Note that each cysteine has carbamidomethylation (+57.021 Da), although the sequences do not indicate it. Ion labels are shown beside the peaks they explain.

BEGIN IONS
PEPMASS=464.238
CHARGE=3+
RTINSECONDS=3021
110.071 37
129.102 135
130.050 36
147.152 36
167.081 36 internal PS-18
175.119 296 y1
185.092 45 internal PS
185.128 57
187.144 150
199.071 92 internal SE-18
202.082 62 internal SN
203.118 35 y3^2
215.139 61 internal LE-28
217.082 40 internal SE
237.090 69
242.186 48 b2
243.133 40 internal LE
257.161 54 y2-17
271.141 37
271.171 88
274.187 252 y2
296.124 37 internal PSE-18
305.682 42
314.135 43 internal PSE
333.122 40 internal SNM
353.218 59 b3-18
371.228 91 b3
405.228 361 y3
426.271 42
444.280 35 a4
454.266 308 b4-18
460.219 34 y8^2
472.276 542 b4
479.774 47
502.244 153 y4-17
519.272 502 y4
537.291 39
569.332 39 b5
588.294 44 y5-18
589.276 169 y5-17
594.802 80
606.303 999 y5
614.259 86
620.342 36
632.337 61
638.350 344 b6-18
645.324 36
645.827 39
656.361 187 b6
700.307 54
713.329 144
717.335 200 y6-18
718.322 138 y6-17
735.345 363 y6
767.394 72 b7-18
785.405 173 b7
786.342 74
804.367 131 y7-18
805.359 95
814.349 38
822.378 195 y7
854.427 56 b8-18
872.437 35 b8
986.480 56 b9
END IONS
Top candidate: KLETPSESNMVR - 0.99
Mods: none
Formula: C57H99N17O21S
Calculated monoisotopic mass: 1389.6922 Da
Share of listed intensity explained: 81%
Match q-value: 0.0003
Protein's organism: Saccharomyces cerevisiae
Precursor neutral mass: 1389.692 Da

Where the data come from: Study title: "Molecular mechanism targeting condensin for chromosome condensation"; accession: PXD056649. The sample was taken from Saccharomyces cerevisiae. Crosslinking mass spectrometry of recombinant budding yeast proteins to map how the shugoshin Sgo1 binds the condensin subunit Ycg1. Full-length Sgo1 with the condensin holo-complex, and an Sgo1 fragment (350-590) with a Ycg1-Brn1 subcomplex, were crosslinked with BS3 or EDC and the crosslinked bands were digested and analysed. Experimental condition: material: recombinant full-length Sgo1 with condensin holo-complex; treatment: BS3 crosslinking; extract: gel band, GluC then trypsin digest. The digestion used trypsin. Which instrument? Orbitrap Fusion Lumos.